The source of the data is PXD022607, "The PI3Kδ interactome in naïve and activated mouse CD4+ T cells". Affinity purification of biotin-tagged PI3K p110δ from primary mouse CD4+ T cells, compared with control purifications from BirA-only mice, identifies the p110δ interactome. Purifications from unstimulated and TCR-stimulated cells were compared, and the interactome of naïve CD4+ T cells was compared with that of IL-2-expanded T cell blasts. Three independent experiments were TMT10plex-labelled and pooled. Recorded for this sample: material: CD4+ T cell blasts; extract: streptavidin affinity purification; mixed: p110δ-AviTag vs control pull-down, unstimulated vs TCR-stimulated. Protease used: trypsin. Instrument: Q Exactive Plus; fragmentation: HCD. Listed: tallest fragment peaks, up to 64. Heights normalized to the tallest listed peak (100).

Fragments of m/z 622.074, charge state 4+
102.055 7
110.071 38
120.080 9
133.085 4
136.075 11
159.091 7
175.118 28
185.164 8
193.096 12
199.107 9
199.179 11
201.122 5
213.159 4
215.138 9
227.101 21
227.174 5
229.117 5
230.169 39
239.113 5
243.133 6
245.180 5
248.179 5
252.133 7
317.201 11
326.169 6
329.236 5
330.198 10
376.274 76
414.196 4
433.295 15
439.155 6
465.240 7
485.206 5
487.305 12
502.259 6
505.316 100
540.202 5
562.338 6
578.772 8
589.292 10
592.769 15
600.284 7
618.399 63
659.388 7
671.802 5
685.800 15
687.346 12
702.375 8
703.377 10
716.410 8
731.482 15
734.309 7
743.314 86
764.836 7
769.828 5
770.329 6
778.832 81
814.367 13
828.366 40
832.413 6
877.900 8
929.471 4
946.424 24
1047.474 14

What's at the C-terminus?
Lysine (K)

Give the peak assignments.
* 376.274 = y1 +K(+229.16)
* 505.316 = y2 +E
* 618.399 = y3 +L
* 731.482 = y4 +I
* 329.236 = b1 +(+229.16)-V
* 687.346 = b4 +NED
* 946.424 = b7 +SGD
* 1047.474 = b8 +T
* 592.769 = b9^2 +H
* 685.800 = b11^2 +GE
* 743.314 = b12^2 +D
* 778.832 = b13^2 +A
* 828.366 = b14^2 +V
* 877.900 = b15^2 +V
* 487.305 = y2-H2O
* 814.367 = b6-NH3
* 734.309 = b12-H2O^2
* 769.828 = b13-H2O^2
* 185.164 = int(VI-CO)
* 199.179 = int(IL-CO)
* 213.159 = int(VI)
* 215.138 = int(LE-CO)
* 227.174 = int(IL)
* 239.113 = int(TH)
* 243.133 = int(LE)
* 439.155 = int(HGED)
* 102.055 = immonium E
* 110.071 = immonium H
* 230.169 = whole tag
* 770.329 = b13-H2O^2 iso1

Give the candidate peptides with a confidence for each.
(+229.16)-VNEDSGDTHGEDAVVILEK(+229.16)
Conf.: 99%

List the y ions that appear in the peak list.
y1, y2, y3 and y4.

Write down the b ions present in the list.
b1, b4, b7, b8, b9, b11, b12, b13, b14 and b15.

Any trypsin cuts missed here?
Zero missed sites.

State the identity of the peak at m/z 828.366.
The ion b14^2 gives the peak at m/z 828.366; it corresponds to the first 14 residues (VNEDSGDTHGEDAV), charge 2+.